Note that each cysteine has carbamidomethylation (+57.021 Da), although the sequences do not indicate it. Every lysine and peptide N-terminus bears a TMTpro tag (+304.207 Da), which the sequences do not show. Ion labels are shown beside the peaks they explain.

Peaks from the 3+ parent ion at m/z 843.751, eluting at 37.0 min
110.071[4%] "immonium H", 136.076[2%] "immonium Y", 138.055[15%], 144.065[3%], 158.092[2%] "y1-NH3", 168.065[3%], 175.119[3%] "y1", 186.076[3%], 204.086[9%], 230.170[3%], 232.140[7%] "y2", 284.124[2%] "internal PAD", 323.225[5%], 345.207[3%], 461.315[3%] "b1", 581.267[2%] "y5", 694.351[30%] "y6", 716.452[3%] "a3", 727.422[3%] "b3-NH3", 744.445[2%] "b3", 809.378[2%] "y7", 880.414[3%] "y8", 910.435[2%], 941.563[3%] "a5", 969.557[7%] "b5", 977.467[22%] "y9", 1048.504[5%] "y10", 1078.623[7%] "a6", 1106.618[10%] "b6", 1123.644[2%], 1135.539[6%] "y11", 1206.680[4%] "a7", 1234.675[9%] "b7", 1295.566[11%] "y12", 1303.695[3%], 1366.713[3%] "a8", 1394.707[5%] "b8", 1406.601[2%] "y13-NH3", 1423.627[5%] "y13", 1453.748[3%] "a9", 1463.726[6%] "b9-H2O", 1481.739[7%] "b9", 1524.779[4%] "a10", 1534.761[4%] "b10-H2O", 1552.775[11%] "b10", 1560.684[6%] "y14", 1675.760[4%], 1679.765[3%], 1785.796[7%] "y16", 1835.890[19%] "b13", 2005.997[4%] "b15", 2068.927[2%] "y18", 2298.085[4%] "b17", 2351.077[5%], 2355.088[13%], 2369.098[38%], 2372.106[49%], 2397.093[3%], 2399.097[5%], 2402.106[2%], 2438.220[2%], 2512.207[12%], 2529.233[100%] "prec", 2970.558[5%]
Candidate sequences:
1. RPWPQHQCSAPADLGYEGR (high)
Modified residues: only the fixed ones
Elemental formula: C104[13C]7H166N32[15N]2O32S
Cleavages seen: 15 of 18
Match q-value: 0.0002
Protein: Protein phosphatase 1E (Ppm1e, Q80Z30)
Taxon: Rattus norvegicus
Observed mass: 2528.231 Da
Order not fixed by the main ion series: P2-W3, P4-Q5, Y16-E17

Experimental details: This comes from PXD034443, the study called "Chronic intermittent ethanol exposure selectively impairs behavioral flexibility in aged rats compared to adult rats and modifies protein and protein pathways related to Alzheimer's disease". Source organism: Rattus norvegicus. Sample details: material: hippocampus; time: young adult (8 weeks old at start); tmt mix: ethanol gavage and water gavage rats; fraction: 23. Proteins were subjected to digestion with trypsin. MS used: Q Exactive HF.